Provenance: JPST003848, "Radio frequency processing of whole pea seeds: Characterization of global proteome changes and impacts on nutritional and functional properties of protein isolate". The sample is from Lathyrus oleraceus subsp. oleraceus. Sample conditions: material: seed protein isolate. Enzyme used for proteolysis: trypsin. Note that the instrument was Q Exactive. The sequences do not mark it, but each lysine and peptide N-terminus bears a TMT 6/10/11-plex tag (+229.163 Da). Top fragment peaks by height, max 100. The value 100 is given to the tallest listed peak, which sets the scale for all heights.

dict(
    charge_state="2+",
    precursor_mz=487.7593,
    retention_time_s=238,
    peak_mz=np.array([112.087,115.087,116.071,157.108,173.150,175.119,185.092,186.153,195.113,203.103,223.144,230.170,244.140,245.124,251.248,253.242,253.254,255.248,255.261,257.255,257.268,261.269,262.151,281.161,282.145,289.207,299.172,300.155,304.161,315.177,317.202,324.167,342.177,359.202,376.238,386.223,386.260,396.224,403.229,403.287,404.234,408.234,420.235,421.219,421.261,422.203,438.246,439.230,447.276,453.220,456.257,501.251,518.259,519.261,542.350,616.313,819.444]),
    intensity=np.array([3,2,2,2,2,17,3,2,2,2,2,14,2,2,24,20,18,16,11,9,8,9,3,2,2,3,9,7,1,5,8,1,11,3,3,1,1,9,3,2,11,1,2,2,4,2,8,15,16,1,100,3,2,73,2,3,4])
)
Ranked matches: {"SSDPPSR": "99%"}
Theoretical neutral mass: 973.5032 Da
Precursor error: +0.9 ppm
Matched intensity: 59%
Bond coverage: 6 of 6
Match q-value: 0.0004
Protein's organism: Pisum sativum
Fragment matches: y1 at 175.119 | y2 at 262.151 | y3 at 359.202 | y4 at 456.257 | b1 at 317.202 | b2 at 404.234 | b3 at 519.261 | b4 at 616.313 | y1-H2O at 157.108 | y2-H2O at 244.140 | y2-NH3 at 245.124 | y3-NH3 at 342.177 | y4-H2O at 438.246 | y4-NH3 at 439.230 | b2-H2O at 386.223 | b3-H2O at 501.251 | a1 at 289.207 | a2 at 376.238 | internal-PS at 185.092 | internal-PP at 195.113 | internal-PPS at 282.145 | immonium R-NH3 at 112.087 | tag ion at 230.170